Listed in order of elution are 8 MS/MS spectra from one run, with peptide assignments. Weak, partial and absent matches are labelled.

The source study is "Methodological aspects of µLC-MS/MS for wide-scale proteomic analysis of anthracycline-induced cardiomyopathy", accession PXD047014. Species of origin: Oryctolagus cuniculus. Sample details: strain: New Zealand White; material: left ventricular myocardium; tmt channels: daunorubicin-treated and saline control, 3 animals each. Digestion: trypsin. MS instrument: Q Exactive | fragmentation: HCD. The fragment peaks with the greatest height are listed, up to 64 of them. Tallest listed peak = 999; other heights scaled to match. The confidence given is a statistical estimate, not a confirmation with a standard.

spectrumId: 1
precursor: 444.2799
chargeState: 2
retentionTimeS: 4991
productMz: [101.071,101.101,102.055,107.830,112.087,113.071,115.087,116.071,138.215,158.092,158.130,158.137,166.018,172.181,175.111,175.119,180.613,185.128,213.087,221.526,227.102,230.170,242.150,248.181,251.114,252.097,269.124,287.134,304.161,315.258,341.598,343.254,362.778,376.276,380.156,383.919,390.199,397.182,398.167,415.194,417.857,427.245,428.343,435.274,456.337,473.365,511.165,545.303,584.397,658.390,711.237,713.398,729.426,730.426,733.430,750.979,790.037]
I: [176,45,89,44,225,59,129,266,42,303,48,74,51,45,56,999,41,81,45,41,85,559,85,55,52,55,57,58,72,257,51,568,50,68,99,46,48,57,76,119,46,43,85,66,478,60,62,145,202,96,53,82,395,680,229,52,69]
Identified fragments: none made
Top candidate: no confident match

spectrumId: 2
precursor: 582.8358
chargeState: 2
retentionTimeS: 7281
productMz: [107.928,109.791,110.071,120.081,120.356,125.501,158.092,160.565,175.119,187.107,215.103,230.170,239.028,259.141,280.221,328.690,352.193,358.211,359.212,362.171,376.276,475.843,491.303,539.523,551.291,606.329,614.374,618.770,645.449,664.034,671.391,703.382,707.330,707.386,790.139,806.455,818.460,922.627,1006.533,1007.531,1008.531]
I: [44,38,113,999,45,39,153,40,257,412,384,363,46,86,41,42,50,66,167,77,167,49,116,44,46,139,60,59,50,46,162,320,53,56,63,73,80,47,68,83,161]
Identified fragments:
y1 175.12
y5 551.29
y7 707.39
y8 806.46
b1 359.21
b4 614.37
b5 671.39
b6 818.46
y1-NH3 158.09
y2-NH3 259.14
F immonium 120.08
whole tag 230.17
Top candidate: (+229.16)-EVGVGFATR, probability 80% or other, probability 20%

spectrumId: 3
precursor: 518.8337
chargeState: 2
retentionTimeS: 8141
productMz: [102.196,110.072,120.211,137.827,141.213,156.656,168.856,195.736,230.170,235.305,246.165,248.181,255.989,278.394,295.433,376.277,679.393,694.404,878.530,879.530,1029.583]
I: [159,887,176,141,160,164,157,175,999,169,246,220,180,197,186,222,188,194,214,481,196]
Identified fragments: none made
Top candidate: unknown

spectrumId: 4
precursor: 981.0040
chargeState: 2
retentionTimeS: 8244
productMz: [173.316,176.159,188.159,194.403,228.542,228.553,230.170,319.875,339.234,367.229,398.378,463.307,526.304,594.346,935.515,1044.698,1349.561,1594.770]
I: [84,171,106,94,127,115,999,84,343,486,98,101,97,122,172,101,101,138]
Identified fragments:
y2 463.31
y3 594.35
y7 935.52
y14 1594.77
b1 367.23
a1 339.23
whole tag 230.17
Top candidate: (+229.16)-HPGDFGADAQAAMSK(+229.16), probability 90%
Calculated monoisotopic mass: 1959.9878 Da
Mass error: +2.9 ppm
Protein's organism: Oryctolagus cuniculus

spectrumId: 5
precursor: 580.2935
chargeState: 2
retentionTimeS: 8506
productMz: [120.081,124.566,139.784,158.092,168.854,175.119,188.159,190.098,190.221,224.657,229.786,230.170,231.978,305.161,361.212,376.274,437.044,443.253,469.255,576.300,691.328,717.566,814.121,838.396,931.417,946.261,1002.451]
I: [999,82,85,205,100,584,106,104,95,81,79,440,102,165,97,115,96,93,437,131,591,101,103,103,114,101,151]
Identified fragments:
y1 175.12
y3 469.26
b1 361.21
b3 576.30
b4 691.33
b5 838.40
y1-NH3 158.09
y2-NH3 305.16
F immonium 120.08
whole tag 230.17
Top candidate: (+229.16)-MSQDFFR, probability 75% or other, probability 25%

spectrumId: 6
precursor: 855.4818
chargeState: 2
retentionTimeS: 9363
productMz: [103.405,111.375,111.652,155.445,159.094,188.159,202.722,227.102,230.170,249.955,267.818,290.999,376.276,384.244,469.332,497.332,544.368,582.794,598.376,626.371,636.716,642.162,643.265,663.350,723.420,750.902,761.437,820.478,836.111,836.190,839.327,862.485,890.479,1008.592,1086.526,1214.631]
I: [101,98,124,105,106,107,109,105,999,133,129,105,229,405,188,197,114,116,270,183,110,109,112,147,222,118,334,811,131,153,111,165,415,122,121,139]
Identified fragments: none made
Top candidate: none found

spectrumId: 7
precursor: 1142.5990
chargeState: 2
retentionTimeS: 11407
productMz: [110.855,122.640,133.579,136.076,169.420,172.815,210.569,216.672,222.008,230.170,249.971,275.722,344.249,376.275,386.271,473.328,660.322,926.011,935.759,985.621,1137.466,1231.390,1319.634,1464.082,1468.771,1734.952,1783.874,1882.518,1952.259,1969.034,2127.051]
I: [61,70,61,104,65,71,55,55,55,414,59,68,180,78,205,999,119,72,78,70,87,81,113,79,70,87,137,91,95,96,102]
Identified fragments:
y1 376.28
y2 473.33
b1 386.27
b10 1319.63
b10^2+ 660.32
y14-H2O 1783.87
Y immonium 136.08
whole tag 230.17
Top candidate: (+229.16)-RPC(+45.99)FSALGPDETYVPK(+229.16), probability 90%
Calculated monoisotopic mass: 2283.1797 Da
Mass error: +1.6 ppm
Protein's organism: Oryctolagus cuniculus

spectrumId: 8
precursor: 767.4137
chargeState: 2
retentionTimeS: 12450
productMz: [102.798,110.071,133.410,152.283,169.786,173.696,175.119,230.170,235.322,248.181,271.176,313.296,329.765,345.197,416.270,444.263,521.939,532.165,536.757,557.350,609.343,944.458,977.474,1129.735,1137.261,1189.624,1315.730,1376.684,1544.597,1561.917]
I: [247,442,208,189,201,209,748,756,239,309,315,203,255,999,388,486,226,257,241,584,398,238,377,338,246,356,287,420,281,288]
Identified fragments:
y1 175.12
y8 977.47
y10 1189.62
b1 345.20
b2 444.26
b3 557.35
y2-NH3 271.18
a2 416.27
whole tag 230.17
Top candidate: (+229.16)-DVIQEATEMLR, probability 65% or other, probability 35%